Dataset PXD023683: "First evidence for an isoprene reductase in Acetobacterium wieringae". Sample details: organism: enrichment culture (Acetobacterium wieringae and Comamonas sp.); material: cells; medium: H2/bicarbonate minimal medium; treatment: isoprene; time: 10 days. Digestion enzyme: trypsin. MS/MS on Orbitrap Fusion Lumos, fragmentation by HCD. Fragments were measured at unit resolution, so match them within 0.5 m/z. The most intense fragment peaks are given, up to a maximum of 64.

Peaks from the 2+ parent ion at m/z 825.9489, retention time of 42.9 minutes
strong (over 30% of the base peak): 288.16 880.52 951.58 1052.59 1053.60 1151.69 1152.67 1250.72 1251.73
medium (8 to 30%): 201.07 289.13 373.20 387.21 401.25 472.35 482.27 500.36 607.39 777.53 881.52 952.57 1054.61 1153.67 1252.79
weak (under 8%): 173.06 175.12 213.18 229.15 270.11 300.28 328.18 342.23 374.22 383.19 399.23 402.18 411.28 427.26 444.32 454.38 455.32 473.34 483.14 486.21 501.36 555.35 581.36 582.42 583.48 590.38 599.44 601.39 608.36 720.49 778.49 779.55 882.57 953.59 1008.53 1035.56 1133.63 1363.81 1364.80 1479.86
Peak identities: 175.12 is y1, 387.21 is y3, 444.32 is y4, 607.39 is y5, 720.49 is y6, 777.53 is y7, 880.52 is y8, 951.58 is y9, 1052.59 is y10, 1151.69 is y11, 1250.72 is y12, 1363.81 is y13, 173.06 is b2, 288.16 is b3, 401.25 is b4, 500.36 is b5, 599.44 is b6, 427.26 is y4-NH3, 590.38 is y5-NH3, 1035.56 is y10-NH3, 1133.63 is y11-H2O, 270.11 is b3-H2O, 383.19 is b4-H2O, 482.27 is b5-H2O, 581.36 is b6-H2O, 373.20 is a4, 472.35 is a5, 402.18 is b4 isotope, 483.14 is b5-H2O isotope, 501.36 is b5 isotope, 608.36 is y5 isotope, 778.49 is y7 isotope, 881.52 is y8 isotope, 952.57 is y9 isotope, 1053.60 is y10 isotope, 1152.67 is y11 isotope, 1251.73 is y12 isotope, 1364.80 is y13 isotope
Assignment: TADIVVTACGIYGLVR
Confidence in the match: almost certain, 99%
Mods: none | Theoretical neutral mass: 1649.8811 Da | Precursor mass error: +1.3 ppm | Backbone bonds with an ion: 13 of 15 | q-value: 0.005 | Order not fixed by the main ion series: T1-A2, L14-V15